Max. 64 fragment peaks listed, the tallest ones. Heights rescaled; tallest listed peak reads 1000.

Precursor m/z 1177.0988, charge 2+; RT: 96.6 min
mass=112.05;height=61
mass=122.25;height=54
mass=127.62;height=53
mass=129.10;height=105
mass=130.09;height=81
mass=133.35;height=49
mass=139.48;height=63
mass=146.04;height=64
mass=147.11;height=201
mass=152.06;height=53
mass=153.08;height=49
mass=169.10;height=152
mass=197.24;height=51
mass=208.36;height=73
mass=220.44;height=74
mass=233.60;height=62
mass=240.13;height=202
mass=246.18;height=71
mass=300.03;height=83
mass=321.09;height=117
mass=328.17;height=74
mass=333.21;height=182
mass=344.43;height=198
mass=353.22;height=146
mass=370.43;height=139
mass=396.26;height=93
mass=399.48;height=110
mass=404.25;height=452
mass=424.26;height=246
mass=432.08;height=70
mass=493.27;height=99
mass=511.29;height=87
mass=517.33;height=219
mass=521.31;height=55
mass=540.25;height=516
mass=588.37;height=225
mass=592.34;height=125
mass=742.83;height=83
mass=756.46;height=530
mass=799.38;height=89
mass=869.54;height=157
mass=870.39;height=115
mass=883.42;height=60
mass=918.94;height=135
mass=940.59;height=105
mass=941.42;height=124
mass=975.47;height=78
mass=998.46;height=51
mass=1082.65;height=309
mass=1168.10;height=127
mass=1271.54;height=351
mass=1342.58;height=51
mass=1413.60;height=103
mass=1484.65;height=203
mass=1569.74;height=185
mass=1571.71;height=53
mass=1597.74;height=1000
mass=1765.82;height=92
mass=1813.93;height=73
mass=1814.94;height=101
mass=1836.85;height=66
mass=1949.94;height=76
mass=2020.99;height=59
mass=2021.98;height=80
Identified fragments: [(147.11, "y1"), (246.18, "y2"), (333.21, "y3"), (404.25, "y4"), (517.33, "y5"), (588.37, "y6"), (756.46, "y8"), (869.54, "y9"), (940.59, "y10"), (1082.65, "y12"), (1813.93, "y20"), (328.17, "b4"), (540.25, "b6"), (870.39, "b9"), (941.42, "b10"), (998.46, "b11"), (1271.54, "b14"), (1342.58, "b15"), (1413.60, "b16"), (1484.65, "b17"), (742.83, "b17 2+"), (1597.74, "b18"), (799.38, "b18 2+"), (1765.82, "b20"), (883.42, "b20 2+"), (1836.85, "b21"), (918.94, "b21 2+"), (1949.94, "b22"), (975.47, "b22 2+"), (2020.99, "b23"), (129.10, "y1-H2O"), (130.09, "y1-NH3"), (1569.74, "a18"), (1168.10, "precursor-H2O 2+"), (169.10, "internal PA"), (240.13, "internal PAA"), (353.22, "internal AALP"), (424.26, "internal PAALA"), (511.29, "internal PAALAS"), (1814.94, "y20 isotope"), (2021.98, "b23 isotope")]
Assignment: GGGRPDMAQAGGTDAAALPAALASVK - 0.99
Elemental formula: C98H165N31O34S | Calculated monoisotopic mass: 2352.1856 Da | Mass error: -1.1 ppm | Bonds covered: 16 of 25 | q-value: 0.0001 | From protein: Alanine--tRNA ligase (alaS, Q8X3W8) | Location: 843-868 | Measured neutral mass: 2352.183 Da | Stretches of unproven order: G1-R4, P5-D6, M7-Q9, G12-D14, P19-A20

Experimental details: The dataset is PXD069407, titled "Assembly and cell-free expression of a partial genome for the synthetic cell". Sample conditions: material: cell-free expression reaction (PURE system); time: 16 h at 37 °C; extract: tryptic digest. The protein sample was treated with trypsin for digestion. Data acquired on Q Exactive.